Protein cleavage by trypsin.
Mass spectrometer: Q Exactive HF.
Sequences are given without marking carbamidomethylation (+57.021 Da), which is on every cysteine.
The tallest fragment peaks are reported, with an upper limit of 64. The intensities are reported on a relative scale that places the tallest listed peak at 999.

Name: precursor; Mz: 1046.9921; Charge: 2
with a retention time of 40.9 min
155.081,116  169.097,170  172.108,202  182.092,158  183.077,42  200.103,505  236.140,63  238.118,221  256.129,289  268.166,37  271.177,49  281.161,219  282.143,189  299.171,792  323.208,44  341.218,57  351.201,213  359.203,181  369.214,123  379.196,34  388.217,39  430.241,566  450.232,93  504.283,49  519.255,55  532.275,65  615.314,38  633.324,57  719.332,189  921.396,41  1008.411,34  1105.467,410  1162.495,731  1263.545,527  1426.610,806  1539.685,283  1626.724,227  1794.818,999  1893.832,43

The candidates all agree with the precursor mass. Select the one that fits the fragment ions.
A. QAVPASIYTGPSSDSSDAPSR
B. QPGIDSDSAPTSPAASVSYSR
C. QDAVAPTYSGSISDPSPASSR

A.

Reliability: 0.99
Ions assigned: {"y18": 1794.818, "y14": 1426.610, "b3": 299.171, "y12": 1162.495, "y4": 430.241, "y13": 1263.545, "b2": 200.103, "y11": 1105.467, "int(PAS)": 256.129, "y15": 1539.685, "y16": 1626.724, "int(PAS-H2O)": 238.118, "b3-H2O": 281.161, "a2": 172.108, "y7": 719.332, "b3-NH3": 282.143, "y3": 359.203, "int(PA)": 169.097, "b2-H2O": 182.092, "int(PASI)": 369.214, "int(GP)": 155.081, "b5-NH3": 450.232, "int(PASIY)": 532.275, "int(PASIYT)": 633.324, "a3": 271.177, "b2-NH3": 183.077, "y9": 921.396, "int(AVP)": 268.166, "y10": 1008.411, "b4-NH3": 379.196}